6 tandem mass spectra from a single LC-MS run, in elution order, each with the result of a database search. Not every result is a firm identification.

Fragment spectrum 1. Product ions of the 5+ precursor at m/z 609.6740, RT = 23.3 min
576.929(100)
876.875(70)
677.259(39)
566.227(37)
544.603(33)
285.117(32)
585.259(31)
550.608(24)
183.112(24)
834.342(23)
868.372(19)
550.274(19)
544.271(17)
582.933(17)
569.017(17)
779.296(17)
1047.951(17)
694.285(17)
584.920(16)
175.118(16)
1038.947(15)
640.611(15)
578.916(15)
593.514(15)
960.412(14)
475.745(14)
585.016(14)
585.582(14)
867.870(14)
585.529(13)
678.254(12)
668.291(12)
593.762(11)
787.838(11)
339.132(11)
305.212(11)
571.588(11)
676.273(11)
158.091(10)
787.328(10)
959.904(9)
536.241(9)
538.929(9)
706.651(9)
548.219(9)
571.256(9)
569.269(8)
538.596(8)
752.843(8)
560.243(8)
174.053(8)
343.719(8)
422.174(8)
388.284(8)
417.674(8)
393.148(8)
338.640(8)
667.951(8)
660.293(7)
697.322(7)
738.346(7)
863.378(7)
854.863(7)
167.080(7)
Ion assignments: -
Top candidate: not identified

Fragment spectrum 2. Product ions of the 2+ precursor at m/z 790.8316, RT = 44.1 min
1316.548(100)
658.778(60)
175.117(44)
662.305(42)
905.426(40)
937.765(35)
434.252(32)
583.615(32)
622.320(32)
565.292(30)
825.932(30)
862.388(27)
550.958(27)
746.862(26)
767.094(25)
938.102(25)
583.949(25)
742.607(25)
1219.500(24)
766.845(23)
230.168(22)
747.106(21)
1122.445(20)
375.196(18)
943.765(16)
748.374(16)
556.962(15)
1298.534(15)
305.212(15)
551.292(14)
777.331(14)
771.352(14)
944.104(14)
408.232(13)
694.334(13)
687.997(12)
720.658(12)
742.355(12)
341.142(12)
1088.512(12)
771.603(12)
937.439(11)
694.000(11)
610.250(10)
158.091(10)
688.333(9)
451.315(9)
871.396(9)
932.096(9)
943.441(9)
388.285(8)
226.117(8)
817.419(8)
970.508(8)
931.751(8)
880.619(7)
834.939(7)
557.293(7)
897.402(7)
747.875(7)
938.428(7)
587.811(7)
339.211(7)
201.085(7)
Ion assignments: -
Top candidate: unassigned

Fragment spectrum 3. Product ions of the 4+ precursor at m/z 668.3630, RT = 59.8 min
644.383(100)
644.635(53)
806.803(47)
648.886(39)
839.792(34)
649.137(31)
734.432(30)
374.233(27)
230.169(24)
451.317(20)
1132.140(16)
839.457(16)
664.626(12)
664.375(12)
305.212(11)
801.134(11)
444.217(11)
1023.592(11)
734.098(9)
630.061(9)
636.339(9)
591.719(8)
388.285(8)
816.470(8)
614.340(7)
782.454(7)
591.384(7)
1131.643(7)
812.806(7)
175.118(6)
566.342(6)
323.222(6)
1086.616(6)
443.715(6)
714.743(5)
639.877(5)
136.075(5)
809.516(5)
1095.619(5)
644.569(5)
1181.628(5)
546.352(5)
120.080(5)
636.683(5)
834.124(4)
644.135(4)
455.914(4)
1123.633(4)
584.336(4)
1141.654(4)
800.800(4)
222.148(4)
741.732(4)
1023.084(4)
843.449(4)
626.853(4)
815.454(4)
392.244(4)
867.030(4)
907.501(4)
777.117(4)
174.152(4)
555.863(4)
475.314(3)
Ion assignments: -
Top candidate: no reliable match

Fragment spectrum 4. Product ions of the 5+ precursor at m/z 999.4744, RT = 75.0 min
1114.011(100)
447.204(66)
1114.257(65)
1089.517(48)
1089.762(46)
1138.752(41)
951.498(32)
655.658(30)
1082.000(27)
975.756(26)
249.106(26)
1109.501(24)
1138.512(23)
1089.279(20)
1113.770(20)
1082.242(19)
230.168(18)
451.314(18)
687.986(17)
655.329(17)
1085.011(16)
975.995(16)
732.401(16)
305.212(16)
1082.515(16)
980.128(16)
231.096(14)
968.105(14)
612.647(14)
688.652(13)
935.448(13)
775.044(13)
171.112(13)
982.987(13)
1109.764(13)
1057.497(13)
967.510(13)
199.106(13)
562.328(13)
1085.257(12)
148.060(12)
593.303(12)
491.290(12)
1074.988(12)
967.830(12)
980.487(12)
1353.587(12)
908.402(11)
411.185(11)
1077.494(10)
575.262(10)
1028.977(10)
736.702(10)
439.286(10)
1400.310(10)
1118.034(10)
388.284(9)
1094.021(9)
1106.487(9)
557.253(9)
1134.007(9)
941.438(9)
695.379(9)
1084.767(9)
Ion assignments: -
Top candidate: unidentified

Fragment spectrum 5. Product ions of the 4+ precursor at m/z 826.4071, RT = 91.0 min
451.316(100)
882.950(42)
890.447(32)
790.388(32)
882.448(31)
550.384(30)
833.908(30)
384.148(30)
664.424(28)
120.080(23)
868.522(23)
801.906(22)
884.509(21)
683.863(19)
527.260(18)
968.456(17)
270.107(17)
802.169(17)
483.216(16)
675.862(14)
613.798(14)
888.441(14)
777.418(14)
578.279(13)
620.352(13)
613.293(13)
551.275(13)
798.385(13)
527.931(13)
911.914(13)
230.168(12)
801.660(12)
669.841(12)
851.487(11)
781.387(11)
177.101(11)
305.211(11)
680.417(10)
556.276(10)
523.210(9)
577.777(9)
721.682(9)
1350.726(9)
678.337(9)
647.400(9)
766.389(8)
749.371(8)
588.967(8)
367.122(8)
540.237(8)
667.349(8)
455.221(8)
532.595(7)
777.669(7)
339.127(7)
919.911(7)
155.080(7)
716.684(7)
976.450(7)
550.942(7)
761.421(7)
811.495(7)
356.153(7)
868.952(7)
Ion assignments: 451.316 -> y1; 550.384 -> y2; 664.424 -> y4; 811.495 -> y5; 675.862 -> y10 2+; 613.293 -> b12 3+; 647.400 -> y4-NH3; 968.456 -> y15-NH3 2+; 120.080 -> F immonium; 305.211 -> tag ion
Top candidate: [+304.2071]-LM[+15.9949]YEHNLQRTAC[+57.0215]NMTYGSFGGVK[+304.2071] as its M+1 isotope [30%]; [+304.2071]-ALIPDSDHTPGSGQHFLY[+79.9663]VNSSGSK[+304.2071] [15%]; [+304.2071]-ALIPDSDHT[+79.9663]PGSGQHFLYVNSSGSK[+304.2071] [5%]; anything else [50%]

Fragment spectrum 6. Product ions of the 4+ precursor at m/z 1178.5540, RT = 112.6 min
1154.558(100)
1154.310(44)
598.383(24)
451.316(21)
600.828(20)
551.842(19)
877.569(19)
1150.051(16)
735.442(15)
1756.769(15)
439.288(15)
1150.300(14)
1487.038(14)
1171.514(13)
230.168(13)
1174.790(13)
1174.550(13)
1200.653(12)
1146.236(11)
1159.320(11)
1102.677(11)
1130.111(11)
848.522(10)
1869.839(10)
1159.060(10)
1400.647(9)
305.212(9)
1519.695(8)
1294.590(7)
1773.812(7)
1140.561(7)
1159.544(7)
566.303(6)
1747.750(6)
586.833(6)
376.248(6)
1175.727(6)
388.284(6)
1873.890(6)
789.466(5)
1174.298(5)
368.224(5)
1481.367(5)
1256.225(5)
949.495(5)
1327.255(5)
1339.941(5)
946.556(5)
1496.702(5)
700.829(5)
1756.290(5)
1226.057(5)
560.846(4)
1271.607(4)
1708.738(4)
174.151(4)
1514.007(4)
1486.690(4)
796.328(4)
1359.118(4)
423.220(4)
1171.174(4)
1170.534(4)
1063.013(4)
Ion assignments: -
Top candidate: no reliable match

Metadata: Species in the dataset: Homo sapiens and Bos taurus. Experimental condition: strain: Expi293; material: cell line tryptic peptides; treatment: pooled quench conditions; extract: phosphopeptide enriched (Zr IMAC); pooled channels: Tris, hydroxylamine, methylamine quench. Cleaved with trypsin. Instrument and fragmentation method: Orbitrap Ascend, HCD.